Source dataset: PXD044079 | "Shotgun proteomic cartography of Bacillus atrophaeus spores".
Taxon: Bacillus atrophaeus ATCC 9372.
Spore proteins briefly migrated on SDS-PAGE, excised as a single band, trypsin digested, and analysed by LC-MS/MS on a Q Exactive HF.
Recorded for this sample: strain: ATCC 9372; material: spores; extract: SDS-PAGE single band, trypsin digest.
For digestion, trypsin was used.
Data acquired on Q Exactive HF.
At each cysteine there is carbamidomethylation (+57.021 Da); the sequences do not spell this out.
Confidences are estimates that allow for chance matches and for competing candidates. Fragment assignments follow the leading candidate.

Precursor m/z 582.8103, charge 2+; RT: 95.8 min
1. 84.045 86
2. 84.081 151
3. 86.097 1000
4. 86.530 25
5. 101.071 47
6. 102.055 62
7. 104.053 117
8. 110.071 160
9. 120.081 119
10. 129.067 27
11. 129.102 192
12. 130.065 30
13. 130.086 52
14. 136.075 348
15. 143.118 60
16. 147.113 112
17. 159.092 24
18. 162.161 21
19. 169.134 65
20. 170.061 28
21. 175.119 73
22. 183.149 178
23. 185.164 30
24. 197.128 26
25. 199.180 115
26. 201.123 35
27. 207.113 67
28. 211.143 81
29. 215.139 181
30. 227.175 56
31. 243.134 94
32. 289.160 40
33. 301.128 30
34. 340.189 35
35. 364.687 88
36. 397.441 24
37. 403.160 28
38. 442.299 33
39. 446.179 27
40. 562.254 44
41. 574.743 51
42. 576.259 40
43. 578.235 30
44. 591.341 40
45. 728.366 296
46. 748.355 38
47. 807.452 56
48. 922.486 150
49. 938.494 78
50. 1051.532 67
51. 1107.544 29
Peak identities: {"84.05": "imm E-H2O", "84.08": "imm K-NH3", "86.10": "imm L/I", "102.06": "imm E", "120.08": "imm F", "129.10": "y(1)-H2O", "130.09": "y(1)-NH3", "147.11": "y(1)", "215.14": "a(2)", "243.13": "b(2)", "562.25": "b(5)", "807.45": "y(7)", "922.49": "y(8)", "1051.53": "y(9)"}
First choice: IEDGFLELTK
Match confidence: 99%
Mass error: -1.2 ppm; Share of listed intensity explained: 48%; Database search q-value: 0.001; Protein: Uncharacterized protein (BATR1942_03655, A0ABM5LV06)